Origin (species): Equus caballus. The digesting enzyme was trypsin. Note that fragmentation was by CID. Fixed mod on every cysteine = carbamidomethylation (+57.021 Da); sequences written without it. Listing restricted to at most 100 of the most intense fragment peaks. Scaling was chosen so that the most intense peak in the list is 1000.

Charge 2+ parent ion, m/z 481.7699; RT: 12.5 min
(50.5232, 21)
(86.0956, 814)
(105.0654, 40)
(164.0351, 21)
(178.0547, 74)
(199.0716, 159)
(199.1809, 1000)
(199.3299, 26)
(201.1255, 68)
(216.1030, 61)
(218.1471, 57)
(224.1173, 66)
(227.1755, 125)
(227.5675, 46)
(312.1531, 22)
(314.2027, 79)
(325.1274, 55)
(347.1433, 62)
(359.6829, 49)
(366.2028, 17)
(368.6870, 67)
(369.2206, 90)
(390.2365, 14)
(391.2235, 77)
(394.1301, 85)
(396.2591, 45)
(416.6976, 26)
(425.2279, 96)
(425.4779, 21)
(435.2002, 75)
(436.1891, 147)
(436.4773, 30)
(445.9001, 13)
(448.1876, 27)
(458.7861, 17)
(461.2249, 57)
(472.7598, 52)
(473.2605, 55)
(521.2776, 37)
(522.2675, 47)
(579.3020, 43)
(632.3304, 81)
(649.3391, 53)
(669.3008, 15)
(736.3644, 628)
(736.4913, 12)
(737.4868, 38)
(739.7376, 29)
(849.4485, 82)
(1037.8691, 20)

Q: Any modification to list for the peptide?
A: No, nothing to report.

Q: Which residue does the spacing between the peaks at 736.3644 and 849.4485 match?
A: The separation is 113.0841, consistent with leucine or isoleucine (L/I) at residue mass 113.0841.

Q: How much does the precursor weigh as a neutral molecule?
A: The m/z less the proton mass (1.00728), all multiplied by 2, is 961.525 Da.

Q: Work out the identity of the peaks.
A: 218.1471: y2 +AK, 390.2365: y4 +TA, 521.2776: y5 +M, 649.3391: y6 +Q, 736.3644: y7 +S, 368.6870: y7²⁺, 849.4485: y8 +I, 425.2279: y8²⁺, 227.1755: b2 +LI, 314.2027: b3 +S, 201.1255: y2-NH3, 359.6829: y7-H2O²⁺, 199.1809: a2, 472.7598: precursor-H2O²⁺, 473.2605: precursor-NH3²⁺, 448.1876: int. SQMT, 86.0956: immonium L/I

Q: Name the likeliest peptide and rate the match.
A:
1. LISQMTAAK (confident, 99%)

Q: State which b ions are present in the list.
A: b2 and b3.

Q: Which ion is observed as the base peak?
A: The peak at m/z 199.1809 is assigned to a2, which represents the first 2 residues (LI), charge 1+, minus CO.